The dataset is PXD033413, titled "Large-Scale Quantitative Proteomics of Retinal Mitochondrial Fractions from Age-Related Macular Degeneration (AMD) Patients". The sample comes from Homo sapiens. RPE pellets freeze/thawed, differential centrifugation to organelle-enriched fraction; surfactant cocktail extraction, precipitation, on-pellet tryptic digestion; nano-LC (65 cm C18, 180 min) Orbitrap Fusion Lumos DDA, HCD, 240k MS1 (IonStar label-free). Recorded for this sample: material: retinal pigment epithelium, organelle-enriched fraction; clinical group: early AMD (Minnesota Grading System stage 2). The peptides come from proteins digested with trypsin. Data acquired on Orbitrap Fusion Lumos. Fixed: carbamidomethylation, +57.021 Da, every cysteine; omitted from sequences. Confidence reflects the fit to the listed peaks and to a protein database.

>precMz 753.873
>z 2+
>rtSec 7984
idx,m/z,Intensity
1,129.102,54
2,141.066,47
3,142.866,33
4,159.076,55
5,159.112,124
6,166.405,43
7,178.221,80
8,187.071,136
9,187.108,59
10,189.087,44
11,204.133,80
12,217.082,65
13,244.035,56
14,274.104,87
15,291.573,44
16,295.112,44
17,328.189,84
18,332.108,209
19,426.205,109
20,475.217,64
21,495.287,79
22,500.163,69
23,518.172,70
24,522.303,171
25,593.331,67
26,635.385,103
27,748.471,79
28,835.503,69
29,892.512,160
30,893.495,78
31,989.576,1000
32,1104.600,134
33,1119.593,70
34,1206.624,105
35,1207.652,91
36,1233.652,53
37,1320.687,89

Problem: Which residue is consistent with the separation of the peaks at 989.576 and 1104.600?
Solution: The gap equals 115.024 and corresponds to aspartate (D), which has a residue mass of 115.027.

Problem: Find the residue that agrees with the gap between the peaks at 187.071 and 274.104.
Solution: The two peaks differ by 87.033; this matches serine (S), residue mass 87.032.

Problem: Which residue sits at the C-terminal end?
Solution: Arginine (R).

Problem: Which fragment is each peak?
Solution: 159.076 [a2], 187.071 [b2], 189.087 [int(Q(+0.98)S-CO)], 217.082 [int(Q(+0.98)S)], 274.104 [b3], 332.108 [int(SED)], 495.287 [y9++], 500.163 [b5-H2O], 518.172 [b5], 522.303 [y4], 635.385 [y5], 748.471 [y6], 835.503 [y7], 892.512 [y8], 989.576 [y9], 1104.600 [y10], 1233.652 [y11], 1320.687 [y12]

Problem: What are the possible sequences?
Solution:
1. GQ(+0.98)SEDPGSLLSLFR (high, 98%)

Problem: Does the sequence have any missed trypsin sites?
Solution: Missed sites: 0.

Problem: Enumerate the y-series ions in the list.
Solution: y4, y5, y6, y7, y8, y9, y10, y11 and y12.

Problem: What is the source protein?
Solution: Amino acid transporter heavy chain SLC3A2 (SLC3A2, P08195), residues 511 to 524.

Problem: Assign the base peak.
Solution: m/z 989.576 corresponds to y9, i.e. the last 9 residues (PGSLLSLFR), charge 1+.